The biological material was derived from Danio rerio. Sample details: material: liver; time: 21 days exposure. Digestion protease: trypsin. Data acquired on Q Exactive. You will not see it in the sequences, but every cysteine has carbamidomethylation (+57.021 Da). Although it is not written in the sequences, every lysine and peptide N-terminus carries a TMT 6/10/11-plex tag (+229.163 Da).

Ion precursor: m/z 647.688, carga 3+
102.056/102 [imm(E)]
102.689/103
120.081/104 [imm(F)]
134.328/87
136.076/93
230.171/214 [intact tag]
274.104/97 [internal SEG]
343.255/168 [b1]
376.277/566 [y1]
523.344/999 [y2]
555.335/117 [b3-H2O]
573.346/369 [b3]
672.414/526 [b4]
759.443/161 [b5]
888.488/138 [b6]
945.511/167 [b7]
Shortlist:
1. IETVSEGAESSVFK [99%]
Modifications: only the fixed ones; Calculated mass: 1940.0508 Da; Backbone bonds with an ion: 8 of 13; From protein: Villin-1 (vil1, F1QVU3); Measured neutral mass: 1940.042 Da; Specificity: one end was not made by the enzyme